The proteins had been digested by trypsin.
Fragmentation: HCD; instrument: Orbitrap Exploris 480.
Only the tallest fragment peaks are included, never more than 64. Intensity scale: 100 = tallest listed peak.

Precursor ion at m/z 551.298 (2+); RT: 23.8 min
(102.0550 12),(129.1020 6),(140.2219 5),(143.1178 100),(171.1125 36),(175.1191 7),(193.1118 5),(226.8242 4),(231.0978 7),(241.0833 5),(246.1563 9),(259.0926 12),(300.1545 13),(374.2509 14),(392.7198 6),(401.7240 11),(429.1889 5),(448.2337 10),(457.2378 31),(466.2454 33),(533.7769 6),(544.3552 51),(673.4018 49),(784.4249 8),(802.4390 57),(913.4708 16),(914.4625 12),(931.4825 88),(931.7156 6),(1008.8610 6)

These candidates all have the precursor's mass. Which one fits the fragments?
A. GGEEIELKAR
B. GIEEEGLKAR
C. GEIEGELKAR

B
Matched b and y ions stand at 3 for A, 11 for B and 7 for C.

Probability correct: 0.99
Assignments: 175.1191 -> y1, 246.1563 -> y2, 374.2509 -> y3, 544.3552 -> y5, 673.4018 -> y6, 802.4390 -> y7, 401.7240 -> y7 2+, 931.4825 -> y8, 466.2454 -> y8 2+, 171.1125 -> b2, 300.1545 -> b3, 784.4249 -> y7-H2O, 392.7198 -> y7-H2O 2+, 913.4708 -> y8-H2O, 914.4625 -> y8-NH3, 457.2378 -> y8-H2O 2+, 143.1178 -> a2, 231.0978 -> internal EE-CO, 241.0833 -> internal EE-H2O, 259.0926 -> internal EE, 102.0550 -> imm(E)